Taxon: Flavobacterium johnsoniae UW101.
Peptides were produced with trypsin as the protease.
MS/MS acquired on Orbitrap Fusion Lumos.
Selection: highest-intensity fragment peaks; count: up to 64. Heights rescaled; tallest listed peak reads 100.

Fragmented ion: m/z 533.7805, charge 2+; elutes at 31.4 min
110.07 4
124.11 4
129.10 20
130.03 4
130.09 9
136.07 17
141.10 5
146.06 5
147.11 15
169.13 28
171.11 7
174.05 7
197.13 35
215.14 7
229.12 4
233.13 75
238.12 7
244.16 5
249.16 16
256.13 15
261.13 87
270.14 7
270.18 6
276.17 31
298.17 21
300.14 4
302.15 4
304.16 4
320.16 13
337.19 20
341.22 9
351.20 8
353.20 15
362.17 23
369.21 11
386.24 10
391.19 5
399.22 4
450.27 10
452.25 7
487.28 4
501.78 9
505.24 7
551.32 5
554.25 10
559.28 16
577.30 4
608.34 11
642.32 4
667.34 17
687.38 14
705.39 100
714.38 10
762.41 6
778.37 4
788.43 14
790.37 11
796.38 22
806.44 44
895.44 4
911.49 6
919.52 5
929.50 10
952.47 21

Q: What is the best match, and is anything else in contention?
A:
#1 M(+15.99)LTPGTLW(+3.99)K [fairly confident, 90%]

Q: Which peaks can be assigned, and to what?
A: 705.39 -> y6; 261.13 -> b2; 233.13 -> a2; 806.44 -> y7; 197.13 -> b2-CH4SO; 362.17 -> b3; 298.17 -> b3-CH4SO; 337.19 -> y2; 129.10 -> y1-H2O; 559.28 -> internal PGTLW(+3.99); 353.20 -> y6²⁺; 147.11 -> y1; 256.13 -> internal TPG; 687.38 -> y6-H2O; 788.43 -> y7-H2O; 320.16 -> y2-NH3; 369.21 -> internal LTPG; 608.34 -> y5; 450.27 -> y3; 501.78 -> parent-CH4SO²⁺; 130.09 -> y1-NH3; 452.25 -> b5-CH4SO; 215.14 -> internal LT; 238.12 -> internal TPG-H2O; 551.32 -> y4; 919.52 -> y8; 304.16 -> internal LW(+3.99)

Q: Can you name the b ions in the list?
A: b2 and b3.

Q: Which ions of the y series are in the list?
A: y1, y2, y3, y4, y5, y6, y7 and y8.